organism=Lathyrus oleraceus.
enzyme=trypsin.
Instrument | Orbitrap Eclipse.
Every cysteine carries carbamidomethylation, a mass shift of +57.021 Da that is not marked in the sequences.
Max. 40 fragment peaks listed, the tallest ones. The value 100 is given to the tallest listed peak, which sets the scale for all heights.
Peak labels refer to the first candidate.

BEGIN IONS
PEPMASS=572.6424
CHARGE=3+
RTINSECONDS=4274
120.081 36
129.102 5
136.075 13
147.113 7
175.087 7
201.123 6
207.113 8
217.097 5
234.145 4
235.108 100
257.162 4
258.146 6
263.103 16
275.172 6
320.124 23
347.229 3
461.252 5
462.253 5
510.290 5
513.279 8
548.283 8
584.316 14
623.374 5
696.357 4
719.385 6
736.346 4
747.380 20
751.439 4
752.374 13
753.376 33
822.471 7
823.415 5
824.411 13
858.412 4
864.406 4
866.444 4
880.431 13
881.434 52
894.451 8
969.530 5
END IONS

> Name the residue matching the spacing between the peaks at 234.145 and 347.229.
Measured gap 113.084 versus residue mass 113.084: a match to leucine or isoleucine (L/I).

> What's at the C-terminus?
K, that is, lysine.

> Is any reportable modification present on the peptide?
No modification to report.

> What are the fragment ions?
b2-NH3++ 120.081; y1-H2O+ 129.102; Imm-Y 136.075; y1+ 147.113; y2+ 234.145; y3+ 347.229; y4+ 510.290; b4+ 513.279; b5+ 584.316; y5+ 623.374; a6+ 719.385; b6+ 747.380; y6+ 751.439; y7+ 822.471; b7+ 894.451; y8+ 969.530

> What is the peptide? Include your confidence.
RVQEAYFAQLYLSK [99%]
Probably co-isolated: DFGAGFSWQK [z=2] - b2+ 263.103; y2+ 275.172; b3+ 320.124; y3+ 461.252; y4+ 548.283; y6+ 752.374; y7+ 823.415; y8+ 880.431